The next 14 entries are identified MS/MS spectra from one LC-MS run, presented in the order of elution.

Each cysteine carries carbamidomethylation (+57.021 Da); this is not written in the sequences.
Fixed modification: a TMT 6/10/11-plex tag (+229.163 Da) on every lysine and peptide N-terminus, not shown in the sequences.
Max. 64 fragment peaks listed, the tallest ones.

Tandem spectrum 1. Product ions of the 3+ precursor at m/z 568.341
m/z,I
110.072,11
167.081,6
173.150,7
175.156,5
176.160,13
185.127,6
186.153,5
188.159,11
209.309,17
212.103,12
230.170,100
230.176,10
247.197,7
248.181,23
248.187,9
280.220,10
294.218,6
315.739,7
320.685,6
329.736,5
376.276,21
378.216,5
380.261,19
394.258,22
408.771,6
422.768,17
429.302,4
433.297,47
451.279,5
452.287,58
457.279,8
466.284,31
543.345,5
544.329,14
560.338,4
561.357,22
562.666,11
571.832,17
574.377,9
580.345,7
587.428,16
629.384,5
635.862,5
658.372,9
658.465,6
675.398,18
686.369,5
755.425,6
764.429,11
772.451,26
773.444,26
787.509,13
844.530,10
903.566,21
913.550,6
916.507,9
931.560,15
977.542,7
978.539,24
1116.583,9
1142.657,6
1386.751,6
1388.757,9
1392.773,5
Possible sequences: {"KAEGSPNQGK": "99%"}
PTMs: only the fixed ones | Protein match: Ribosome-binding protein 1 (RRBP1, Q9P2E9)
Identified fragments: 212.10 -> internal PN, 230.17 -> intact tag, 294.22 -> b1²⁺, 329.74 -> b2²⁺, 376.28 -> y1, 378.22 -> y5-NH3²⁺, 394.26 -> b3²⁺, 422.77 -> b4²⁺, 433.30 -> y2, 457.28 -> b5-H2O²⁺, 466.28 -> b5²⁺, 543.35 -> y3-H2O, 544.33 -> y3-NH3, 561.36 -> y3, 562.67 -> precursor-NH3³⁺, 571.83 -> b7²⁺, 587.43 -> b1, 635.86 -> b8²⁺, 658.37 -> y4-NH3, 658.47 -> b2, 675.40 -> y4, 755.43 -> y5-NH3, 772.45 -> y5, 787.51 -> b3, 844.53 -> b4, 903.57 -> a5, 913.55 -> b5-H2O, 916.51 -> y7, 931.56 -> b5, 1116.58 -> y9, 1142.66 -> b7

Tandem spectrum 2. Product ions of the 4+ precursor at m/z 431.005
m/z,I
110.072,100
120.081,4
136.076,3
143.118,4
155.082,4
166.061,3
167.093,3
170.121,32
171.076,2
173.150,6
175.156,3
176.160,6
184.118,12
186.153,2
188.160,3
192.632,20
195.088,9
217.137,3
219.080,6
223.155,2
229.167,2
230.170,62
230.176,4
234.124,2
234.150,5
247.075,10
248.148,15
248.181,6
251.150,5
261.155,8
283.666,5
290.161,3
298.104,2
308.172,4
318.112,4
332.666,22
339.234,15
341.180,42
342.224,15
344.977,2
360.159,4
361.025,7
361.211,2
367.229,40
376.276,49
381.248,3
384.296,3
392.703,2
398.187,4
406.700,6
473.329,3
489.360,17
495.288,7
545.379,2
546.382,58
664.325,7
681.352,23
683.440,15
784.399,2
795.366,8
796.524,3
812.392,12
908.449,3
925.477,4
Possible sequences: {"HQADMLLHGIK": "99%"}
PTMs: only the fixed ones | Protein match: Protein FAM118A (FAM118A, Q9NWS6)
Identified fragments: 110.07 -> imm(H), 167.09 -> internal HG-CO, 184.12 -> b1²⁺, 195.09 -> internal HG, 219.08 -> internal DM-CO, 223.16 -> internal LH-CO, 230.17 -> intact tag, 247.08 -> internal DM, 248.15 -> b2²⁺, 251.15 -> internal LH, 283.67 -> b3²⁺, 308.17 -> internal LHG, 318.11 -> internal ADM, 332.67 -> b4-NH3²⁺, 339.23 -> a1, 341.18 -> b4²⁺, 342.22 -> y4²⁺, 360.16 -> internal DML, 367.23 -> b1, 376.28 -> y1, 398.19 -> b5-NH3²⁺, 406.70 -> b5²⁺, 489.36 -> y2, 495.29 -> b2, 546.38 -> y3, 664.33 -> b4-NH3, 681.35 -> b4, 683.44 -> y4, 784.40 -> a5, 795.37 -> b5-NH3, 796.52 -> y5, 812.39 -> b5, 908.45 -> b6-NH3, 925.48 -> b6

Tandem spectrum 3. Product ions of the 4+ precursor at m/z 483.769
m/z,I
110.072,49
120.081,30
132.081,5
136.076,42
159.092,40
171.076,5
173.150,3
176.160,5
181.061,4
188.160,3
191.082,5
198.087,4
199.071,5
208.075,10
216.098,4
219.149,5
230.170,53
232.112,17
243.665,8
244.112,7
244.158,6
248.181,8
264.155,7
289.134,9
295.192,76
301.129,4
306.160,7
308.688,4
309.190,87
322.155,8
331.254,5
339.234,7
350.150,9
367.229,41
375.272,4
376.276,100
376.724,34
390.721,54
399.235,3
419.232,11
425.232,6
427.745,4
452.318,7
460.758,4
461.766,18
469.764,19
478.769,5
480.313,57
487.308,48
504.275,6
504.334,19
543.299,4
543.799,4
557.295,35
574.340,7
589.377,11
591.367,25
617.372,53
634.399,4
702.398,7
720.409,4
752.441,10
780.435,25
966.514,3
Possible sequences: {"HLHYWFVESQK": "99%"}
PTMs: only the fixed ones | Protein match: Lysosomal protective protein (CTSA, P10619)
Identified fragments: 110.07 -> imm(H), 120.08 -> imm(F), 136.08 -> imm(Y), 159.09 -> imm(W), 198.09 -> internal SQ-H2O, 216.10 -> internal SQ, 230.17 -> intact tag, 244.16 -> y2-NH3²⁺, 301.13 -> internal HY, 309.19 -> b3²⁺, 322.16 -> internal YW-CO, 339.23 -> a1, 350.15 -> internal YW, 367.23 -> b1, 376.28 -> y1, 390.72 -> b4²⁺, 452.32 -> a2, 480.31 -> b2, 487.31 -> y2-NH3, 504.33 -> y2, 557.30 -> b6²⁺, 574.34 -> y3-NH3, 589.38 -> a3, 591.37 -> y3, 617.37 -> b3, 702.40 -> y4-H2O, 720.41 -> y4, 752.44 -> a4, 780.44 -> b4, 966.51 -> b5

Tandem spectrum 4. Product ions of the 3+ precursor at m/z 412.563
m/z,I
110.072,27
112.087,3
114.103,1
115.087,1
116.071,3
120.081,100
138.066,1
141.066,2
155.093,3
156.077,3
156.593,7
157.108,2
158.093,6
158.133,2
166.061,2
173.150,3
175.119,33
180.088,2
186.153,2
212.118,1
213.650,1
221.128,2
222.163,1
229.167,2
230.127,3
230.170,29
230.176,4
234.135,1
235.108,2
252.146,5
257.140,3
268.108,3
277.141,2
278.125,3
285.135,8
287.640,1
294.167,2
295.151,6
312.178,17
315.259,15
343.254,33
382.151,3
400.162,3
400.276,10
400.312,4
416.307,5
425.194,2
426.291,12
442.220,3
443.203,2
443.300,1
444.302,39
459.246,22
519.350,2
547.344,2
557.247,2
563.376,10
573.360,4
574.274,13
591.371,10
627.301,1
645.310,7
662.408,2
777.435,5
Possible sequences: {"ITFADFHR": "99%"}
PTMs: only the fixed ones | Protein match: Lysophosphatidylcholine acyltransferase 1 (LPCAT1, Q8NF37)
Identified fragments: 110.07 -> imm(H), 112.09 -> imm(R-NH3), 120.08 -> imm(F), 156.59 -> y2²⁺, 157.11 -> y1-H2O, 158.09 -> y1-NH3, 175.12 -> y1, 230.13 -> y3²⁺, 230.17 -> intact tag, 257.14 -> internal FH-CO, 285.14 -> internal FH, 287.64 -> y4²⁺, 294.17 -> y2-H2O, 295.15 -> y2-NH3, 312.18 -> y2, 315.26 -> a1, 343.25 -> b1, 400.16 -> internal DFH, 416.31 -> a2, 426.29 -> b2-H2O, 442.22 -> y3-NH3, 444.30 -> b2, 459.25 -> y3, 557.25 -> y4-NH3, 563.38 -> a3, 573.36 -> b3-H2O, 574.27 -> y4, 591.37 -> b3, 627.30 -> y5-H2O, 645.31 -> y5, 662.41 -> b4, 777.44 -> b5

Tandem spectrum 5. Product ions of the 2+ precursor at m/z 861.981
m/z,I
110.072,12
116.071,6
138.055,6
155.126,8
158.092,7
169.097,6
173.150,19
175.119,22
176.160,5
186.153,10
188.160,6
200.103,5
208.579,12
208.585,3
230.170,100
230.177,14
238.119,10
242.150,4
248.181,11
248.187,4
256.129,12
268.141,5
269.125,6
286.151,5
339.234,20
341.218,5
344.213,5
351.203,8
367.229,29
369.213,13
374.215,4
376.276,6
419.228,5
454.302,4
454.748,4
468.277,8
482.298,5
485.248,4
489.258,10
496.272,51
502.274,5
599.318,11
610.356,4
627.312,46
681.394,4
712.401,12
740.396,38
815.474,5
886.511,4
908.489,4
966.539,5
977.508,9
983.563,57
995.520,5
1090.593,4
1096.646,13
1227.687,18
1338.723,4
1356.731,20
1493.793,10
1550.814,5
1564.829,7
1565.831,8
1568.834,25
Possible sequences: {"HEMLPASLIQAQR": "99%"}
PTMs: only the fixed ones | Protein match: 6-phosphogluconate dehydrogenase, decarboxylating (PGD, P52209)
Identified fragments: 110.07 -> imm(H), 158.09 -> y1-NH3, 169.10 -> internal PA, 175.12 -> y1, 200.10 -> internal QA, 230.17 -> intact tag, 238.12 -> internal PAS-H2O, 242.15 -> internal IQ, 256.13 -> internal PAS, 286.15 -> y2-NH3, 339.23 -> a1, 367.23 -> b1, 369.21 -> internal LPAS, 374.22 -> y3, 454.75 -> b6²⁺, 468.28 -> a2, 482.30 -> internal PASLI, 485.25 -> y4-NH3, 489.26 -> b7-H2O²⁺, 496.27 -> b2, 502.27 -> y4, 599.32 -> a3, 610.36 -> internal PASLIQ, 627.31 -> b3, 712.40 -> a4, 740.40 -> b4, 815.47 -> y7, 886.51 -> y8, 908.49 -> b6, 966.54 -> y9-NH3, 977.51 -> b7-H2O, 983.56 -> y9, 995.52 -> b7, 1090.59 -> b8-H2O, 1096.65 -> y10, 1227.69 -> y11, 1338.72 -> y12-H2O, 1356.73 -> y12

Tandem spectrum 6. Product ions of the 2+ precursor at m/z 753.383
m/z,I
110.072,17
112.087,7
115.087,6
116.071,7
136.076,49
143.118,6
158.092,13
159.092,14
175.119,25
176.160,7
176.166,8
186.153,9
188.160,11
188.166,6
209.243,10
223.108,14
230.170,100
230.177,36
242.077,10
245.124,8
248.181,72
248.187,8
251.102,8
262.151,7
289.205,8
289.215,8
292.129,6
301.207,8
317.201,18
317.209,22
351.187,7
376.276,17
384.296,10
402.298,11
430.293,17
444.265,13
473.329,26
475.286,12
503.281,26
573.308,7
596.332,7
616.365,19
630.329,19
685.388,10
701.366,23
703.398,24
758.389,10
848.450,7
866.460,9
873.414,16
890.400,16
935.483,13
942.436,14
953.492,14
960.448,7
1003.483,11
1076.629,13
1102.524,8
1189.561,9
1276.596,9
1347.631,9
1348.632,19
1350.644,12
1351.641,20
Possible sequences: {"SWLSYSYQSR": "99%"}
PTMs: only the fixed ones | Protein match: Splicing factor 3B subunit 3 (SF3B3, Q15393)
Identified fragments: 112.09 -> imm(R-NH3), 136.08 -> imm(Y), 158.09 -> y1-NH3, 159.09 -> imm(W), 175.12 -> y1, 230.17 -> intact tag, 245.12 -> y2-NH3, 262.15 -> y2, 289.21 -> a1, 317.20 -> b1, 475.29 -> a2, 503.28 -> b2, 616.37 -> b3, 685.39 -> b4-H2O, 703.40 -> b4, 848.45 -> b5-H2O, 866.46 -> b5, 890.40 -> y7, 935.48 -> b6-H2O, 953.49 -> b6, 1003.48 -> y8, 1189.56 -> y9

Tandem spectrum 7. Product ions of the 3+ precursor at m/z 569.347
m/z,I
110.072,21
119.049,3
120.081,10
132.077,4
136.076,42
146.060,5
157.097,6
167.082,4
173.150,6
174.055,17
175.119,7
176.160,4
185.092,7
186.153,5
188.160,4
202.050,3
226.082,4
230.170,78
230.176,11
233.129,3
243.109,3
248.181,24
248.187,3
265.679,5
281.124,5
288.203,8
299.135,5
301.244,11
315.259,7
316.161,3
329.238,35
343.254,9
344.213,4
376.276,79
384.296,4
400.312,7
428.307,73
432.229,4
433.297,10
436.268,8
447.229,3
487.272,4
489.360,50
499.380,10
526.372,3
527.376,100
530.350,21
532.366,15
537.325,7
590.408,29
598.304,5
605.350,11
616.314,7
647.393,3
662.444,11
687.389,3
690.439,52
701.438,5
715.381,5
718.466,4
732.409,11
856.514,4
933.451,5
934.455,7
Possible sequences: {"VVVYPSNQTLK": "99%"}
PTMs: only the fixed ones | Protein match: Probable tRNA(His) guanylyltransferase (THG1L, Q9NWX6)
Identified fragments: 136.08 -> imm(Y), 157.10 -> internal PS-CO, 167.08 -> internal PS-H2O, 185.09 -> internal PS, 230.17 -> intact tag, 243.11 -> internal NQ, 281.12 -> internal PSN-H2O, 299.14 -> internal PSN, 301.24 -> a1, 329.24 -> b1, 376.28 -> y1, 400.31 -> a2, 428.31 -> b2, 489.36 -> y2, 499.38 -> a3, 527.38 -> b3, 590.41 -> y3, 662.44 -> a4, 690.44 -> b4, 701.44 -> y4-NH3, 718.47 -> y4, 856.51 -> b6-H2O

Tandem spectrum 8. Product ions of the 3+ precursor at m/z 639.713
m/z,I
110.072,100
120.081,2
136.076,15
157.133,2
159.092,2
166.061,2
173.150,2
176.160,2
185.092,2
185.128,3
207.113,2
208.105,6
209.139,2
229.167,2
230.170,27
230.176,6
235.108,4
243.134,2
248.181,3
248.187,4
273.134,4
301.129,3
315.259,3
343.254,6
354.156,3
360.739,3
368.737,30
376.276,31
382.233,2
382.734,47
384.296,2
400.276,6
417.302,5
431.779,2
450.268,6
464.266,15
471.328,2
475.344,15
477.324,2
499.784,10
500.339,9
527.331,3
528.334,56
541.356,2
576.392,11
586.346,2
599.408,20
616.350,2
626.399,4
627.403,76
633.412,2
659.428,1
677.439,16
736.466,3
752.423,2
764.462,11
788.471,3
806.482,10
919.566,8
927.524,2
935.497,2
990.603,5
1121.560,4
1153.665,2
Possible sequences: {"IGQVHYALETTVK": "99%"}
PTMs: only the fixed ones | Protein match: Leucyl-cystinyl aminopeptidase (LNPEP, Q9UIQ6)
Identified fragments: 110.07 -> imm(H), 136.08 -> imm(Y), 157.13 -> internal AL-CO, 185.13 -> internal AL, 207.11 -> internal YA-CO, 230.17 -> intact tag, 235.11 -> internal YA, 243.13 -> internal LE, 273.13 -> internal HY-CO, 301.13 -> internal HY, 315.26 -> a1, 343.25 -> b1, 376.28 -> y1, 382.73 -> b5²⁺, 400.28 -> b2, 464.27 -> b6²⁺, 475.34 -> y2, 499.78 -> b7²⁺, 500.34 -> a3, 528.33 -> b3, 576.39 -> y3, 599.41 -> a4, 627.40 -> b4, 659.43 -> y4-H2O, 677.44 -> y4, 736.47 -> a5, 764.46 -> b5, 788.47 -> y5-H2O, 806.48 -> y5, 919.57 -> y6, 927.52 -> b6, 990.60 -> y7, 1153.67 -> y8

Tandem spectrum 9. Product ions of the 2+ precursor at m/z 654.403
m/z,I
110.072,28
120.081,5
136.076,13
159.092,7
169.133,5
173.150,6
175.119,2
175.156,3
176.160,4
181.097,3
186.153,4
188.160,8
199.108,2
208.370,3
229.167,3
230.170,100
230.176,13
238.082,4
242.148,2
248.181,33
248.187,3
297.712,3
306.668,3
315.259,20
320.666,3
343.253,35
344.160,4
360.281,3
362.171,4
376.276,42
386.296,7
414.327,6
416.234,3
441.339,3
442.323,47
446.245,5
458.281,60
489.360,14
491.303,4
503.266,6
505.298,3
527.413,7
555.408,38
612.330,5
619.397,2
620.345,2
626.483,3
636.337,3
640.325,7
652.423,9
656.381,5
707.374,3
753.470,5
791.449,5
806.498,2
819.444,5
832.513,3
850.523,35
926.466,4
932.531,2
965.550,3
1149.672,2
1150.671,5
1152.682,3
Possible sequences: {"LDPTYLK": "99%"}
PTMs: only the fixed ones | Protein match: Aromatic-L-amino-acid decarboxylase (DDC, P20711)
Identified fragments: 136.08 -> imm(Y), 230.17 -> intact tag, 315.26 -> a1, 343.25 -> b1, 344.16 -> internal PTY-H2O, 362.17 -> internal PTY, 376.28 -> y1, 458.28 -> b2, 489.36 -> y2, 652.42 -> y3, 656.38 -> b4, 753.47 -> y4, 791.45 -> a5, 819.44 -> b5, 832.51 -> y5-H2O, 850.52 -> y5, 932.53 -> b6, 965.55 -> y6

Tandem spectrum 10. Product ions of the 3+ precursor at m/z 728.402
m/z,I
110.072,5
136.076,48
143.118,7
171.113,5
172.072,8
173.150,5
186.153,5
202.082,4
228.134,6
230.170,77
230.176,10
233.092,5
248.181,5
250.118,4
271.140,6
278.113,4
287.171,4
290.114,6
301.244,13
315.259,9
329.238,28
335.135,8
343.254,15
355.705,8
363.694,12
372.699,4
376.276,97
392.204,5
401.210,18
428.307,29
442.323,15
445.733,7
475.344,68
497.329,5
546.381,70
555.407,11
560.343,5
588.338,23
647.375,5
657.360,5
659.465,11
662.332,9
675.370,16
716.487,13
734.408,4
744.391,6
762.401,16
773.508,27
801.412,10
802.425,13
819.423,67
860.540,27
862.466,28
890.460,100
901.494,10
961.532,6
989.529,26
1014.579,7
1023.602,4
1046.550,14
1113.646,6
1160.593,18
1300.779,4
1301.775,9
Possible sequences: {"VVCSSGAVGNYSGGLAVK": "99%"}
PTMs: only the fixed ones | Protein match: Methylated-DNA--protein-cysteine methyltransferase (MGMT, P16455)
Identified fragments: 136.08 -> imm(Y), 143.12 -> internal AV-CO, 171.11 -> internal AV, 172.07 -> internal GN, 202.08 -> internal SGG, 228.13 -> internal GAV, 230.17 -> intact tag, 250.12 -> internal NY-CO, 271.14 -> internal VGN, 278.11 -> internal NY, 301.24 -> a1, 329.24 -> b1, 335.14 -> internal GNY, 376.28 -> y1, 428.31 -> b2, 475.34 -> y2, 546.38 -> y3, 560.34 -> a3, 588.34 -> b3, 647.38 -> y11²⁺, 657.36 -> b4-H2O, 659.47 -> y4, 675.37 -> b4, 716.49 -> y5, 734.41 -> a5, 744.39 -> b5-H2O, 762.40 -> b5, 773.51 -> y6, 801.41 -> b6-H2O, 819.42 -> b6, 860.54 -> y7, 862.47 -> a7, 890.46 -> b7, 961.53 -> a8, 989.53 -> b8, 1023.60 -> y8, 1046.55 -> b9, 1160.59 -> b10

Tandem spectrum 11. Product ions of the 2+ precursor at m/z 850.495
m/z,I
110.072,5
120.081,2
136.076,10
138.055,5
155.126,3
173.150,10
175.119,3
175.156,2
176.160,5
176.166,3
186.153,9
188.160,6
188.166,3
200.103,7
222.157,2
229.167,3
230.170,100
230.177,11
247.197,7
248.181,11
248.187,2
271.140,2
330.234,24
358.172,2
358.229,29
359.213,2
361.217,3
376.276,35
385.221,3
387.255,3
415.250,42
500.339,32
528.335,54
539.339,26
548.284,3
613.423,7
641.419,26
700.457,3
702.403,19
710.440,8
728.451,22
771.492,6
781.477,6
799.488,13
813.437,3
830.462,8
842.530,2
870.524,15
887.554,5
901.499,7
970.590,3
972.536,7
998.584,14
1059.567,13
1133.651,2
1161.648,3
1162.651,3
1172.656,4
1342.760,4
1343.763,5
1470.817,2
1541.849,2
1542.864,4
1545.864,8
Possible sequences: {"QGLISAAQYYK": "99%"}
PTMs: only the fixed ones | Protein match: E3 ubiquitin-protein ligase ZNF598 (ZNF598, Q86UK7)
Identified fragments: 136.08 -> imm(Y), 200.10 -> internal AQ, 230.17 -> intact tag, 271.14 -> internal AAQ, 330.23 -> a1, 358.17 -> internal SAAQ, 358.23 -> b1, 376.28 -> y1, 387.26 -> a2, 415.25 -> b2, 500.34 -> a3, 528.34 -> b3, 539.34 -> y2, 613.42 -> a4, 641.42 -> b4, 700.46 -> a5, 702.40 -> y3, 710.44 -> b5-H2O, 728.45 -> b5, 771.49 -> a6, 781.48 -> b6-H2O, 799.49 -> b6, 813.44 -> y4-NH3, 830.46 -> y4, 842.53 -> a7, 870.52 -> b7, 901.50 -> y5, 970.59 -> a8, 972.54 -> y6, 998.58 -> b8, 1059.57 -> y7, 1133.65 -> a9, 1161.65 -> b9, 1162.65 -> b9 M+1, 1172.66 -> y8, 1342.76 -> y10, 1343.76 -> y10 M+1

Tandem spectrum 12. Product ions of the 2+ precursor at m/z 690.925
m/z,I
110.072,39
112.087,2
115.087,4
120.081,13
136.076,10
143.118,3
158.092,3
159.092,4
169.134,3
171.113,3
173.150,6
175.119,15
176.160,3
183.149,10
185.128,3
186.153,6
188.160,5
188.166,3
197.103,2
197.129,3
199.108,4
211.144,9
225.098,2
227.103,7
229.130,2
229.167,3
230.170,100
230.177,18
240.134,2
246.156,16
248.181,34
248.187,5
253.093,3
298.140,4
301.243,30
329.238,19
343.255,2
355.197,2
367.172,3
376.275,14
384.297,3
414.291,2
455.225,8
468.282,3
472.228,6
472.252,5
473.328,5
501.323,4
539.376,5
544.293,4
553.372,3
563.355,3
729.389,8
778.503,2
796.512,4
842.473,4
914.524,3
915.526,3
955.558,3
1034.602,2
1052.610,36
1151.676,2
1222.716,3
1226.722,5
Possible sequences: {"VPLIGSLPEAR": "99%"}
PTMs: only the fixed ones | Protein match: Glutaminyl-peptide cyclotransferase-like protein (QPCTL, Q9NXS2)
Identified fragments: 112.09 -> imm(R-NH3), 158.09 -> y1-NH3, 175.12 -> y1, 229.13 -> y2-NH3, 230.17 -> intact tag, 246.16 -> y2, 298.14 -> internal PEA, 301.24 -> a1, 329.24 -> b1, 355.20 -> internal GSLP, 455.23 -> y4-NH3, 468.28 -> internal PLIGS, 472.25 -> y4, 539.38 -> b3, 729.39 -> y7, 778.50 -> b6-H2O, 796.51 -> b6, 842.47 -> y8, 955.56 -> y9, 1034.60 -> y10-H2O, 1052.61 -> y10

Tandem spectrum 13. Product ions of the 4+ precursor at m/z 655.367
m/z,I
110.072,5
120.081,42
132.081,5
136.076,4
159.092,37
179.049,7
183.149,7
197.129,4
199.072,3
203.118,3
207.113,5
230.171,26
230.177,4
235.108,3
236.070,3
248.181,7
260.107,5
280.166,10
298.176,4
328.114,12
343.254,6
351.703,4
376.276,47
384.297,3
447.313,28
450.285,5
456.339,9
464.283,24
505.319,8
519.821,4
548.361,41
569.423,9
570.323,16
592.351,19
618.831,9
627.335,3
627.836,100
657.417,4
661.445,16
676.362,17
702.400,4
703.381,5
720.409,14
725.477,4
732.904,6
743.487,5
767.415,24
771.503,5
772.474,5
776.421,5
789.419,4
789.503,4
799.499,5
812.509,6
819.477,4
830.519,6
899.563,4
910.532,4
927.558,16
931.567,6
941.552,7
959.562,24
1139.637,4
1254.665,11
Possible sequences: {"RNVTVQPDDPISFMQLTAK": "99%"}
PTMs: only the fixed ones | Protein match: Coatomer subunit beta (COPB1, P53618)
Identified fragments: 120.08 -> imm(F), 207.11 -> internal SF-CO, 230.17 -> intact tag, 235.11 -> internal SF, 260.11 -> internal MQ, 280.17 -> internal PIS-H2O, 298.18 -> internal PIS, 328.11 -> internal PDD, 376.28 -> y1, 447.31 -> y2, 464.28 -> b6²⁺, 548.36 -> y3, 570.32 -> b8²⁺, 618.83 -> b9-H2O²⁺, 627.84 -> b9²⁺, 661.45 -> y4, 676.36 -> b10²⁺, 732.90 -> b11²⁺, 767.42 -> b12-H2O²⁺, 771.50 -> a5, 772.47 -> y5-NH3, 776.42 -> b12²⁺, 789.50 -> y5, 799.50 -> b5, 899.56 -> a6, 910.53 -> b6-NH3, 927.56 -> b6, 1139.64 -> b8, 1254.67 -> b9

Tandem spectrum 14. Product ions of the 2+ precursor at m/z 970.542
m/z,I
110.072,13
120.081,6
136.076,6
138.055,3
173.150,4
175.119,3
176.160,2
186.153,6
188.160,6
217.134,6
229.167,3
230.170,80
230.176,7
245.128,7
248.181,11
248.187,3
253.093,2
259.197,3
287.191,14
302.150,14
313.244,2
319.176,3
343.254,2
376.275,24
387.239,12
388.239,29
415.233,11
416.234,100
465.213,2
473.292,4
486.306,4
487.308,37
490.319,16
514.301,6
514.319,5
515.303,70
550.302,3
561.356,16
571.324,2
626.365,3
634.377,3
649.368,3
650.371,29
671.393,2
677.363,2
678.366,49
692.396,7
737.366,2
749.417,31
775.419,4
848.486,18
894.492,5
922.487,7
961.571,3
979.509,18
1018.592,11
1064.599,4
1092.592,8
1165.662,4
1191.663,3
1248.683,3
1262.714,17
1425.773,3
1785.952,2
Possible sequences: {"GEVYPFGIVGMANK": "99%"}
PTMs: only the fixed ones | Protein match: Cold shock domain-containing protein E1 (CSDE1, O75534)
Identified fragments: 120.08 -> imm(F), 136.08 -> imm(Y), 217.13 -> internal PF-CO, 230.17 -> intact tag, 245.13 -> internal PF, 259.20 -> a1, 287.19 -> b1, 302.15 -> internal PFG, 376.28 -> y1, 388.24 -> a2, 415.23 -> internal PFGI, 416.23 -> b2, 465.21 -> internal YPFG, 473.29 -> y2-NH3, 487.31 -> a3, 490.32 -> y2, 514.30 -> internal PFGIV, 515.30 -> b3, 561.36 -> y3, 571.32 -> internal PFGIVG, 650.37 -> a4, 678.37 -> b4, 692.40 -> y4, 749.42 -> y5, 775.42 -> b5, 848.49 -> y6, 894.49 -> a6, 922.49 -> b6, 961.57 -> y7, 979.51 -> b7, 1018.59 -> y8, 1064.60 -> a8, 1092.59 -> b8, 1165.66 -> y9, 1191.66 -> b9, 1248.68 -> b10, 1262.71 -> y10, 1425.77 -> y11

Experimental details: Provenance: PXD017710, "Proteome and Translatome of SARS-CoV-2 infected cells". Sampled organism(s): Homo sapiens. Recorded for this sample: run type: fraction series; material: cells; fraction: 6. The enzyme used for digestion was trypsin. Instrument: Q Exactive HF (fragmentation by HCD).